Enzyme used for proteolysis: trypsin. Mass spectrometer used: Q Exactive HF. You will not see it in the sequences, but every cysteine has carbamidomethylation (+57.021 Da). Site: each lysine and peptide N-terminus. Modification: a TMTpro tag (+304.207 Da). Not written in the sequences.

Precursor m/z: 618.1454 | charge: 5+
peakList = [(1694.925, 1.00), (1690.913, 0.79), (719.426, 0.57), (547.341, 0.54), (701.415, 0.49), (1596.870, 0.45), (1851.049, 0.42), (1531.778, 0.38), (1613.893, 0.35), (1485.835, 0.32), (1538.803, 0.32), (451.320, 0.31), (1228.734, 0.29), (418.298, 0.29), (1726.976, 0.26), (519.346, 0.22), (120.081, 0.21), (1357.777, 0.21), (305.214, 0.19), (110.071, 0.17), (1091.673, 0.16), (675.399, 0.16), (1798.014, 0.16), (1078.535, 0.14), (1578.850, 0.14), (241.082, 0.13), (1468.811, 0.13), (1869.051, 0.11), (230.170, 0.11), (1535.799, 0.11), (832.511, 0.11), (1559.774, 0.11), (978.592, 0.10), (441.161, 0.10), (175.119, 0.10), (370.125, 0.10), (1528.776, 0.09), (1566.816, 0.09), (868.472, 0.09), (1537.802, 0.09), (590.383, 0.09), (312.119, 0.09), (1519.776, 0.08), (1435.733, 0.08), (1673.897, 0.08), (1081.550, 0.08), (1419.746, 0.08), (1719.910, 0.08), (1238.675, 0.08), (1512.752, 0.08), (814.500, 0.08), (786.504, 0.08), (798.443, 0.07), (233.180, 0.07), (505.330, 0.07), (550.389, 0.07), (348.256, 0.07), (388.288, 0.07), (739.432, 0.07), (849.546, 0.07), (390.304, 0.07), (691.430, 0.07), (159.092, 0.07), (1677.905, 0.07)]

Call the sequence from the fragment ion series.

A neutral mass of 3085.691 Da follows from the precursor at m/z 618.1454 with charge 5+.

y series from the C-terminal end, starting value H2O + H+ (19.018):
y1 175.119: +156.101 = R
y? 849.546: +674.427 = a stretch that the mass alone does not identify
y? 978.592: +129.046 = E
y? 1091.673: +113.081 = L/I
y? 1228.734: +137.061 = H
y? 1357.777: +129.043 = E
y? 1485.835: +128.058 = Q
y? 1613.893: +128.058 = Q
y? 1726.976: +113.083 = L/I
y? 1798.014: +71.038 = A
y? 1869.051: +71.037 = A
From the last y ion up to MH+: 1217.65 = a stretch that the mass alone does not identify

b ions: N-terminus first, starting mass one proton (1.007):
b1 418.298: +417.291 = L/I with the terminal +304.21
b2 547.341: +129.043 = E
b4 719.426: +172.085 = a mass that would fit A + T
b5 832.511: +113.085 = L/I

Between the cleavages of b 832.511 and y 1869.051, by the precursor mass: 386.14 = a stretch that the mass alone does not identify

From these steps alone: LE(172.085 Da)L(386.14 Da)AALQQEHLE(674.427 Da)R. Leu and Ile weigh the same, so both are written L.

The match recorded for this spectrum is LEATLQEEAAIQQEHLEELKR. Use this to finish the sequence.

AT accounts for the 172.085 gap (calc. 172.085).
QEE accounts for the 386.14 gap (calc. 386.144).
ELK(tmtpro) accounts for the 674.427 gap (calc. 674.429).
Calculated mass 3085.690 Da; observed 3085.691 Da.

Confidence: 0.99
Fragment annotation: 110.071 [imm. H] | 175.119 [y1] | 305.214 [cleaved tag] | 390.304 [a1] | 418.298 [b1] | 519.346 [a2] | 547.341 [b2] | 590.383 [a3] | 691.430 [a4] | 701.415 [b4-18] | 719.426 [b4] | 798.443 [y10-18^2+] | 814.500 [b5-18] | 832.511 [b5] | 849.546 [y4] | 978.592 [y5] | 1091.673 [y6] | 1228.734 [y7] | 1357.777 [y8] | 1468.811 [y9-17] | 1485.835 [y9] | 1596.870 [y10-17] | 1613.893 [y10] | 1726.976 [y11] | 1798.014 [y12] | 1851.049 [y13-18] | 1869.051 [y13]